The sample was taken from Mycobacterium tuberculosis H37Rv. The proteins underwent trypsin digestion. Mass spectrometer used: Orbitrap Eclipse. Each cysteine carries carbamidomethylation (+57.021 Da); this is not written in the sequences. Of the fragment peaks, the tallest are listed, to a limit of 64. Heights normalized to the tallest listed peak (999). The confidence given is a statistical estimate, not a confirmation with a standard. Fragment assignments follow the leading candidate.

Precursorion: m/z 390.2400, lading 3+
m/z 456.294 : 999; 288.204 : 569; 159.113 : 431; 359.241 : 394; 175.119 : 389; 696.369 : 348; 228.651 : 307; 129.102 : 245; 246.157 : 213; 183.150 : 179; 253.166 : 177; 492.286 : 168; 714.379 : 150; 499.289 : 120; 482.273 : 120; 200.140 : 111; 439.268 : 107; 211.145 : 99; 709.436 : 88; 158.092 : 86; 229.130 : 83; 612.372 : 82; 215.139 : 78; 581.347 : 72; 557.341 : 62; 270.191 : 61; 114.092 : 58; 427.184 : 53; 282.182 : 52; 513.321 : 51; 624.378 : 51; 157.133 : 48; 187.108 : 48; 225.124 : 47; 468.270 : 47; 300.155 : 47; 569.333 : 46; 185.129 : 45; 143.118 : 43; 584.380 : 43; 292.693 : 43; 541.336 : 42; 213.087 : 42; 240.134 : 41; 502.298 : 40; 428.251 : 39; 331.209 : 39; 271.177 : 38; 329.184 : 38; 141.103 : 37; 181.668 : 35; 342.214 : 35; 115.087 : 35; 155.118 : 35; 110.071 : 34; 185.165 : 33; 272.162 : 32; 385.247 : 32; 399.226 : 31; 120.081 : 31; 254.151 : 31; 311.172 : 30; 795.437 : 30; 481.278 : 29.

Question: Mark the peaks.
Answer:
175.12,y1 +R
246.16,y2 +A
359.24,y3 +L
456.29,y4 +P
228.65,y4++
557.34,y5 +T
200.14,b2 +AK
329.18,b3 +E
499.29,b5 +LG
612.37,b6 +L
158.09,y1-NH3
229.13,y2-NH3
342.21,y3-NH3
439.27,y4-NH3
709.44,y7-H2O
311.17,b3-H2O
481.28,b5-H2O
584.38,a6
157.13,internal LA-CO
183.15,internal PL-CO
185.13,internal LA
211.15,internal PL
215.14,internal LT
254.15,internal GLT-H2O
272.16,internal GLT
282.18,internal PLA
300.16,internal ELG
385.25,internal LGLT
428.25,internal KELG

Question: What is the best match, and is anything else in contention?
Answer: AKELGLTPLAR
ID confidence: secure, 99%
Other possibilities: none found